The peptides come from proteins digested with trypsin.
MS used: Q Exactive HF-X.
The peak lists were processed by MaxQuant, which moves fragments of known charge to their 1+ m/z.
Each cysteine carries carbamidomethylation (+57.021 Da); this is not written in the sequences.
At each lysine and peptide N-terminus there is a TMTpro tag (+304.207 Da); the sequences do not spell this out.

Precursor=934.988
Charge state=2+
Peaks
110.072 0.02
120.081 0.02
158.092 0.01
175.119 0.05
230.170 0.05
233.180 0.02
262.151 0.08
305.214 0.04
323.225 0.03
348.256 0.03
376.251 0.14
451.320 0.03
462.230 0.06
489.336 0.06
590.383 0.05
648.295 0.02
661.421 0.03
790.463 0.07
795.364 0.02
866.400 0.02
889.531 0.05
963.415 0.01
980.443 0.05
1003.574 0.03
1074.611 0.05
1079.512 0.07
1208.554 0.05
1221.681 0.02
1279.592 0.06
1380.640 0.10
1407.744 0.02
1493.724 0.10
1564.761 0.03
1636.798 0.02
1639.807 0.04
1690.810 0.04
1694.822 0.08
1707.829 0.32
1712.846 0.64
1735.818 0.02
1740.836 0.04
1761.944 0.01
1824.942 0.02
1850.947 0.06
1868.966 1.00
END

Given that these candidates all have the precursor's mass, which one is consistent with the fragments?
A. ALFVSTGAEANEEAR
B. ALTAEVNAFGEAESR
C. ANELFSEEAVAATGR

Answer: B (ALTAEVNAFGEAESR).

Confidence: confident, 99%
Labelled peaks:
mz,ion
175.119,y1
262.151,y2
462.230,y4
648.295,y6
795.364,y7
866.400,y8
980.443,y9
1079.512,y10
1208.554,y11
1279.592,y12
1380.640,y13
1493.724,y14
376.251,b1
489.336,b2
590.383,b3
661.421,b4
790.463,b5
889.531,b6
1003.574,b7
1074.611,b8
1221.681,b9
1407.744,b11
158.092,y1-NH3
963.415,y9-NH3
348.256,a1
1868.966,precursor
120.081,immonium F
305.214,tag ion